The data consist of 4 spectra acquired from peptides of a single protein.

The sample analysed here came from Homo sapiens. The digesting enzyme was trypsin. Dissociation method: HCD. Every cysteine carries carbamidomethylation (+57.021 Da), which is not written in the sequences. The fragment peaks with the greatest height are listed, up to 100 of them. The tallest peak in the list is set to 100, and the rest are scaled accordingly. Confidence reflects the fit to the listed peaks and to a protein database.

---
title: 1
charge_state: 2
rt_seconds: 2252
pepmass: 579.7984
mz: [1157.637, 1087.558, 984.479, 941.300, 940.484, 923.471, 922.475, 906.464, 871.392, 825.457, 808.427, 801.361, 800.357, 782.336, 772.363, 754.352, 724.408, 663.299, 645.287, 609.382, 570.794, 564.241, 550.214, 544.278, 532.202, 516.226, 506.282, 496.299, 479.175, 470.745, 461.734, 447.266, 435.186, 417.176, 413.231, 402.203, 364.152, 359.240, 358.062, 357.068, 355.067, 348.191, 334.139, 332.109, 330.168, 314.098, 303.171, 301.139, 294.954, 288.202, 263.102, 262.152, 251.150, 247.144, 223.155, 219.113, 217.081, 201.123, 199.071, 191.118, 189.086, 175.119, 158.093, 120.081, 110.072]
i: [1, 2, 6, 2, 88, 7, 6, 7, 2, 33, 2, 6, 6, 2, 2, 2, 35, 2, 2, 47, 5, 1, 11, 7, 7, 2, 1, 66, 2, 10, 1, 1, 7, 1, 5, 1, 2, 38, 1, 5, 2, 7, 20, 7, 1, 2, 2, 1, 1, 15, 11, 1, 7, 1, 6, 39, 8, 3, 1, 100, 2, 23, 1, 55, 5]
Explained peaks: 175.119 is y1, 288.202 is y2, 359.240 is y3, 496.299 is y4, 609.382 is y5, 724.408 is y6, 825.457 is y7, 413.231 is y7²⁺, 940.484 is y8, 470.745 is y8²⁺, 1087.558 is y9, 544.278 is y9²⁺, 219.113 is b2, 334.139 is b3, 435.186 is b4, 550.214 is b5, 663.299 is b6, 800.357 is b7, 871.392 is b8, 984.479 is b9, 158.093 is y1-NH3, 808.427 is y7-NH3, 922.475 is y8-H2O, 417.176 is b4-H2O, 532.202 is b5-H2O, 645.287 is b6-H2O, 191.118 is a2, 772.363 is a7, 570.794 is precursor-H2O²⁺, 189.086 is int(DT-CO), 199.071 is int(DT-H2O), 217.081 is int(DT), 223.155 is int(IH-CO), 251.150 is int(IH), 263.102 is int(FD), 314.098 is int(DTD-H2O), 330.168 is int(TDI), 332.109 is int(DTD), 364.152 is int(FDT), 479.175 is int(FDTD), 110.072 is immonium H, 120.081 is immonium F, 801.361 is b7 13C, 923.471 is y8-H2O 13C
Putative peptide: AFDTDIHALR (0.99)

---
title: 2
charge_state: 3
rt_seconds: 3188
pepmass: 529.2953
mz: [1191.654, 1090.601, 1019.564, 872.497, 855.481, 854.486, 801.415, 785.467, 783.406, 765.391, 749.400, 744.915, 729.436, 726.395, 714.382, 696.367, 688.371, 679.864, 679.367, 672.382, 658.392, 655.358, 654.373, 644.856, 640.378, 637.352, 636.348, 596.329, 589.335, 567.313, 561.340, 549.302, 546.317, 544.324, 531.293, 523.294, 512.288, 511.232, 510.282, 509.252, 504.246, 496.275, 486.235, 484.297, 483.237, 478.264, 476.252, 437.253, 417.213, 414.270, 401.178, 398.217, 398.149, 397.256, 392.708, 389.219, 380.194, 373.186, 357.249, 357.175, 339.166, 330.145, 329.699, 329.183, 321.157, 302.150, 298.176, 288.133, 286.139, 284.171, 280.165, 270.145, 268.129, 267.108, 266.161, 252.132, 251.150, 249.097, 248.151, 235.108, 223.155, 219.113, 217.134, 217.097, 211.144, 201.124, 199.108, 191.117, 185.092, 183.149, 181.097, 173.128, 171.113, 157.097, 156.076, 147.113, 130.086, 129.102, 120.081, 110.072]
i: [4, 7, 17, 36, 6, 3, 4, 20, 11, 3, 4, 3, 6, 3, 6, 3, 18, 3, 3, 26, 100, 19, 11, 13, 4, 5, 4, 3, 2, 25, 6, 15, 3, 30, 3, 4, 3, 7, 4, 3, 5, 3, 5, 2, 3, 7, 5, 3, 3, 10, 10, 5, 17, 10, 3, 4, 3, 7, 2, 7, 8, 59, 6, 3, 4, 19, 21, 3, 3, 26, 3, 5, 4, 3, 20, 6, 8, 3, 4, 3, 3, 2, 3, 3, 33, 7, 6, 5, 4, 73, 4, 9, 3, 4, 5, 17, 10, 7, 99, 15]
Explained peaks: 147.113 is y1, 284.171 is y2, 397.256 is y3, 544.324 is y4, 672.382 is y5, 785.467 is y6, 872.497 is y7, 1019.564 is y8, 510.282 is y8²⁺, 1090.601 is y9, 1191.654 is y10, 596.329 is y10²⁺, 644.856 is y11²⁺, 688.371 is y12²⁺, 744.915 is y13²⁺, 211.144 is b2, 298.176 is b3, 496.275 is b5, 567.313 is b6, 714.382 is b7, 801.415 is b8, 129.102 is y1-H2O, 130.086 is y1-NH3, 266.161 is y2-H2O, 655.358 is y5-NH3, 854.486 is y7-H2O, 636.348 is y11-NH3²⁺, 679.367 is y12-H2O²⁺, 679.864 is y12-NH3²⁺, 280.165 is b3-H2O, 478.264 is b5-H2O, 549.302 is b6-H2O, 696.367 is b7-H2O, 783.406 is b8-H2O, 183.149 is a2, 523.294 is precursor-H2O³⁺, 157.097 is int(SP-CO), 171.113 is int(PT-CO), 173.128 is int(LS-CO), 181.097 is int(PT-H2O), 185.092 is int(SP), 191.117 is int(AF-CO), 199.108 is int(PT), 201.124 is int(LS), 217.097 is int(FS-H2O), 219.113 is int(AF), 223.155 is int(LH-CO), 235.108 is int(FS), 251.150 is int(LH), 252.132 is int(PTA-H2O), 268.129 is int(SPT-H2O), 270.145 is int(PTA), 286.139 is int(SPT), 329.183 is int(SLQ), 357.175 is int(SPTA), 389.219 is int(LQF), 398.217 is int(FLH), 417.213 is int(PTAF), 476.252 is int(FSLQ), 504.246 is int(PTAFS), 110.072 is immonium H, 120.081 is immonium F
Putative peptide: PLSPTAFSLQFLHK (0.99)

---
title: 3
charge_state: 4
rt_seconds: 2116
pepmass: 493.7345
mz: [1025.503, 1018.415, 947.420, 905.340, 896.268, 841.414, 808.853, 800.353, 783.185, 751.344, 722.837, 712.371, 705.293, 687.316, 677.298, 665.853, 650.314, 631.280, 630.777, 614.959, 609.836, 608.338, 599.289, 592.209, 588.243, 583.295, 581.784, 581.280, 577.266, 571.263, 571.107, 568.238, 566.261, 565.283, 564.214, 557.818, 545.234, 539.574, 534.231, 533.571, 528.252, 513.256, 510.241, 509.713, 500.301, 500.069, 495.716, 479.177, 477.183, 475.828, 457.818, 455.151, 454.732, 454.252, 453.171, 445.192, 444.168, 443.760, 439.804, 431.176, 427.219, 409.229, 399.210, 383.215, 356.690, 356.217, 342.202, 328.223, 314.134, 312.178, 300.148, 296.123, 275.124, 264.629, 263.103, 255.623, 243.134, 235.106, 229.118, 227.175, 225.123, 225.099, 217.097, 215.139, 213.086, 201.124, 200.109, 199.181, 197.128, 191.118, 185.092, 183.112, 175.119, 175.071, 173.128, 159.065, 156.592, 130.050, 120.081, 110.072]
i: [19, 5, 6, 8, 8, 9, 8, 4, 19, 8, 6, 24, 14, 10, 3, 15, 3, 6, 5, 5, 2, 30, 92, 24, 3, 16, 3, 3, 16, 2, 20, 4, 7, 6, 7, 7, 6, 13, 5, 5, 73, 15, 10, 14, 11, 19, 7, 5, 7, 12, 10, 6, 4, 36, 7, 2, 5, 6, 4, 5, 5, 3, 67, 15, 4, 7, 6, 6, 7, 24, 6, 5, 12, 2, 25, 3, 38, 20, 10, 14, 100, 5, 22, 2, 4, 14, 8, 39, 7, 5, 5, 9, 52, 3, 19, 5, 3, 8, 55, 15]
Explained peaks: 175.119 is y1, 312.178 is y2, 156.592 is y2²⁺, 399.210 is y3, 200.109 is y3²⁺, 528.252 is y4, 264.629 is y4²⁺, 599.289 is y5, 300.148 is y5²⁺, 712.371 is y6, 356.690 is y6²⁺, 841.414 is y7, 1025.503 is y9, 513.256 is y9²⁺, 581.784 is y10²⁺, 650.314 is y11²⁺, 751.344 is y13²⁺, 808.853 is y14²⁺, 539.574 is y14³⁺, 577.266 is y15³⁺, 614.959 is y16³⁺, 130.050 is b1, 243.134 is b2, 356.217 is b3, 947.420 is b8, 566.261 is b10²⁺, 630.777 is b11²⁺, 687.316 is b12²⁺, 722.837 is b13²⁺, 510.241 is y4-H2O, 255.623 is y4-H2O²⁺, 581.280 is y5-H2O, 225.123 is b2-H2O, 215.139 is a2, 328.223 is a3, 185.092 is int(PS), 199.181 is int(LL-CO), 201.124 is int(LD-CO), 225.099 is int(SH), 227.175 is int(LL), 229.118 is int(LD), 275.124 is int(HH), 296.123 is int(PSE-H2O), 314.134 is int(PSE), 342.202 is int(LLD), 427.219 is int(PSEI), 431.176 is int(LDSD), 455.151 is int(DSDH), 477.183 is int(SDHH), 110.072 is immonium H, 631.280 is b11²⁺ 13C
Putative peptide: [Acetyl]-SLLDSDHHPSEIAESHR (0.99)

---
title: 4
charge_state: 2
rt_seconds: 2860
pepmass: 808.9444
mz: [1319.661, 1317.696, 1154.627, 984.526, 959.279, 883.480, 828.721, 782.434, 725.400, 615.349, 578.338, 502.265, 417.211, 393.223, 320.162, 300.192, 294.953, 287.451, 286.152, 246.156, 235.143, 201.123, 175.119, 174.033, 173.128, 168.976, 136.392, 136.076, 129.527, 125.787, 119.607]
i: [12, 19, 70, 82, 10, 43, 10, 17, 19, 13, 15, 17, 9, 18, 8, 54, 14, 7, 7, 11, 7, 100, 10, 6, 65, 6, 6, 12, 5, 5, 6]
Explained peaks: 175.119 is y1, 246.156 is y2, 393.223 is y3, 578.338 is y5, 725.400 is y6, 782.434 is y7, 883.480 is y8, 984.526 is y9, 1154.627 is y11, 1317.696 is y12, 201.123 is b2, 300.192 is b3, 502.265 is b5-H2O, 615.349 is b6-H2O, 173.128 is a2, 320.162 is int(VYG), 136.076 is immonium Y
Putative peptide: TVVYGITTGFGKFAR (0.99)

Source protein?
Histidine ammonia-lyase (HAL, P42357).

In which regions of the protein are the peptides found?
TVVYGITTGFGKFAR (161-175), AFDTDIHALR (347-356), SLLDSDHHPSEIAESHR (370-386), PLSPTAFSLQFLHK (633-646).

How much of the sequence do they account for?
Of 657 residues, they cover 56 (9%).